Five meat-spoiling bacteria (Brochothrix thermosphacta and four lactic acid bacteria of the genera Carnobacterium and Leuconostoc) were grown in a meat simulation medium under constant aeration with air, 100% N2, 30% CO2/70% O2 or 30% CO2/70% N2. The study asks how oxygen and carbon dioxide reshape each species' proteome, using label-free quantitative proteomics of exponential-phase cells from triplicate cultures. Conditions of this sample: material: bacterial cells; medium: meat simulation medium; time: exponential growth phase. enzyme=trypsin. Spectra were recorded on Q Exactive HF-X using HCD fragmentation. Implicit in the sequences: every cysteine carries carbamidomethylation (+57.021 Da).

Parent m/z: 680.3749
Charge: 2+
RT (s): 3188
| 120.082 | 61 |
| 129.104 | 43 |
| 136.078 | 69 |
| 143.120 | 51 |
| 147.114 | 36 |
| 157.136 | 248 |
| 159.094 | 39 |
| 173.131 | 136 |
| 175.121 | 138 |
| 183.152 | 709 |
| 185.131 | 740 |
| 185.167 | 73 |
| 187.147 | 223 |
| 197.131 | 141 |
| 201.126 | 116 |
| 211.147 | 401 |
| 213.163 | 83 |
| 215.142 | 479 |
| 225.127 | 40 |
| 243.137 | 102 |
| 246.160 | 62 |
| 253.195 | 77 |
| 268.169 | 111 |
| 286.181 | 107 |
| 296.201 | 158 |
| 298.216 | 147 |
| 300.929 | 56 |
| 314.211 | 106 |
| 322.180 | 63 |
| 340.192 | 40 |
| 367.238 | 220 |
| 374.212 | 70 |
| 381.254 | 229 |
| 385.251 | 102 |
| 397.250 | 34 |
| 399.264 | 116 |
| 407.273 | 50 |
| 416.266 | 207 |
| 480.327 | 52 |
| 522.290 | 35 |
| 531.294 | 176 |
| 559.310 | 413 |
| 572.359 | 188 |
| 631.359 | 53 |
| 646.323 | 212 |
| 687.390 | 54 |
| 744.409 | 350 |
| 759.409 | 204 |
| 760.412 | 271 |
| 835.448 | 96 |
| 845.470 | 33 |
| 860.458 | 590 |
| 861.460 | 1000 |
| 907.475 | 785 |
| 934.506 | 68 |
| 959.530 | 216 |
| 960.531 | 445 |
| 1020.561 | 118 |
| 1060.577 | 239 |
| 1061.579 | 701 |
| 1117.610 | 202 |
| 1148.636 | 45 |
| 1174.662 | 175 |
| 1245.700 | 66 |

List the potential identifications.
ELPIYGDGLNIR - 99%

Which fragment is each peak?
136.078 Y immonium, 175.121 y1, 215.142 a2, 225.127 b2-H2O, 243.137 b2, 322.180 b3-H2O, 340.192 b3, 374.212 internal PIY, 559.310 y10++, 572.359 y5, 687.390 y6, 744.409 y7, 907.475 y8, 1020.561 y9, 1117.610 y10
Likely interfering peptide: IAITVTIDDAVAR (2+, m/z 679.40): 185.131 b2, 246.160 y2, 298.216 b3, 399.264 b4, 416.266 y4, 531.294 y5, 646.323 y6, 759.409 y7, 860.458 y8, 959.530 y9, 1060.577 y10